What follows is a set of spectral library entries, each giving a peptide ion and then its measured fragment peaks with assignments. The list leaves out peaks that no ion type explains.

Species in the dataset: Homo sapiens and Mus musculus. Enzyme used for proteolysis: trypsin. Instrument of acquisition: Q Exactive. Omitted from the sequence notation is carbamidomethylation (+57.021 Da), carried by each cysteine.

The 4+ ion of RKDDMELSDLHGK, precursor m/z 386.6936
110.071 69 imm(H)
112.087 15 imm(R-NH3)
129.102 100 y1-H2O
130.086 14 y1-NH3
147.113 15 y1
171.100 23 y3^2
204.134 43 y2
227.642 27 y4^2
258.131 32 b4^2
328.672 16 y6^2
341.193 53 y3
382.219 22 b3-H2O
400.232 24 b3
440.729 12 y8-H2O^2
454.277 16 y4
497.244 12 b4-H2O
515.255 24 b4
569.303 15 y5
656.336 34 y6
775.339 27 b6
Probability: 99%

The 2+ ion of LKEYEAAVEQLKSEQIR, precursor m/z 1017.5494
175.119 26 y1
242.185 28 b2
288.203 8 y2
364.148 9 YEA internal
371.225 20 b3
416.259 24 y3
422.157 13 EYE internal
545.302 25 y4
632.335 54 y5
663.327 15 b5
686.388 14 y12^2
734.374 35 b6
760.428 39 y6
805.407 31 b7
832.444 30 y14^2
873.513 36 y7
888.451 14 y15-NH3^2
896.962 59 y15^2
904.476 41 b8
1001.577 42 y8
1008.537 20 prec-H2O^2
1009.036 40 prec-NH3^2
1130.617 100 y9
1161.584 14 b10
1229.693 52 y10
1274.664 13 b11
1300.728 80 y11
1371.756 76 y12
1500.798 29 y13
1501.805 38 y13 isotope
1663.857 28 y14
1792.904 32 y15
Probability: 99%

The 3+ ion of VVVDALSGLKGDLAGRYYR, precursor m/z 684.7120
171.149 89 a2
175.119 14 y1
199.144 61 b2
215.102 8 VD internal
286.139 14 VDA internal
314.169 6 VVD internal
385.208 11 VVDA internal
399.223 5 VDAL internal
413.240 7 b4
449.747 18 y7^2
535.773 4 y9^2
585.645 10 y16^3
599.818 7 y10^2
618.665 24 y17^3
656.359 5 y11^2
676.361 4 y12-NH3^2
719.877 6 y13-NH3^2
728.387 68 y13^2
784.932 37 y14^2
811.941 4 y15-NH3^2
820.448 54 y15^2
868.958 5 y16-H2O^2
877.964 76 y16^2
898.496 10 y7
918.496 8 y17-H2O^2
918.980 10 y17-NH3^2
927.496 100 y17^2
977.029 10 y18^2
1053.502 5 y9-NH3
Probability: 99%

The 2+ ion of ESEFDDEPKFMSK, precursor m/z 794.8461
120.081 64 imm(F)
129.102 73 y1-H2O
130.086 18 y1-NH3
147.112 43 y1
199.071 36 b2-H2O
217.082 18 b2
234.144 36 y2
328.113 38 b3-H2O
346.124 29 b3
365.185 24 y3
512.253 30 y4
622.284 26 y10^2
677.803 19 y11-H2O^2
730.328 20 y12^2
737.404 100 y6
785.834 42 prec-H2O^2
866.436 16 y7
981.467 28 y8
1096.496 55 y9
1243.562 34 y10
Probability: 99%